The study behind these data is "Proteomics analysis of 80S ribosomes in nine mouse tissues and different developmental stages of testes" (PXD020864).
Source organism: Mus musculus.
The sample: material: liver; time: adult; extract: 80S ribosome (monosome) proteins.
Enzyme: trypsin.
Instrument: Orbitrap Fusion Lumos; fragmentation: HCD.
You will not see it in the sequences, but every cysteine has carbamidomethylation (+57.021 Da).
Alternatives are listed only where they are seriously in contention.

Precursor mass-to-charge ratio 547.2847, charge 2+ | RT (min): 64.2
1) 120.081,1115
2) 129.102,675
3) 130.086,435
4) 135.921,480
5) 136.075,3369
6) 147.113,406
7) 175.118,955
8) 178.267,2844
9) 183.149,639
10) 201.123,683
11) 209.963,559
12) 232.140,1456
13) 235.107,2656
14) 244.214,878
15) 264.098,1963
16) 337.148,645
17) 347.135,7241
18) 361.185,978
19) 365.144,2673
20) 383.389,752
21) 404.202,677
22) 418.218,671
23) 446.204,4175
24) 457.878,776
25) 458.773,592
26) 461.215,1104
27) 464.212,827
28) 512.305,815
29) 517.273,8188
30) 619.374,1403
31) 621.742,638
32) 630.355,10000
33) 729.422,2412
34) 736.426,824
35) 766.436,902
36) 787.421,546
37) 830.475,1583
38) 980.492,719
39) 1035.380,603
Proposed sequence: [+43.0058]-GYTVLGVEGR - 0.85
Modified residues: carbamylation on the N-terminus; Elemental formula: C47H76N14O16; Mass error: -1.4 ppm; Intensity explained: 68%; Bonds covered: 7 of 9; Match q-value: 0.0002; Source protein: Fatty acid synthase (Fasn, P19096); Location: 469-478; Species: Mus musculus; Observed mass: 1092.555 Da
Peak assignments: 630.355 y6 | 517.273 y5 | 347.135 b3-H2O | 446.204 b4-H2O | 136.075 immonium Y | 365.144 b3 | 729.422 y7 | 264.098 b2 | 830.475 y8 | 232.140 y2 | 361.185 y3 | 175.118 y1 | 464.212 b4 | 201.123 TV internal | 337.148 a3